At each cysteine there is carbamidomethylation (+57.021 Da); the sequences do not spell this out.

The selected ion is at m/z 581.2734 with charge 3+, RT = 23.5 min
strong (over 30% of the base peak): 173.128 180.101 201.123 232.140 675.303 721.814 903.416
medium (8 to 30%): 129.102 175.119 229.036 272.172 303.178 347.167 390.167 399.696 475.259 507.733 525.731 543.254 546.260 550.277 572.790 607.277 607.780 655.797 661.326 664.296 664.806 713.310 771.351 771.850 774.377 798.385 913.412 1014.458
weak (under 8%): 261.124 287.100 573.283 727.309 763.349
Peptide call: SLVDNGAATDHADKN(+0.98)GR 0.99
Modifications: deamidation on N15
Error: -2.5 ppm
Explained intensity: 55%
Protein match: Protein TANC2 (TANC2, Q9HCD6)
Residues the ladder does not order: S1-L2, G6-A7, A12-D13
Matched peaks:
173.128: a(2)
175.119: y(1)
201.123: b(2)
232.140: y(2)
287.100: internal-DNG
347.167: y(3)
399.696: y(7)^2
475.259: y(4)
507.733: y(9)^2
543.254: y(10)^2
607.277: y(12)^2
661.326: y(6)
664.296: y(13)^2
721.814: y(14)^2
771.351: y(15)^2
771.850: y(15)^2 isotope
798.385: y(7)
913.412: y(8)
1014.458: y(9)

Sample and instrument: The sample comes from Homo sapiens. 1% sarkosyl extraction of frontal cortex, 100,000g pellet, trypsin or Lys-N digestion, stable isotope labelled standards, label-free LC-MS/MS on Orbitrap. Sample conditions: material: frontal cortex; clinical group: Alzheimer's disease. Digestion enzyme: trypsin. Precursors were fragmented using HCD; instrument: Orbitrap Eclipse.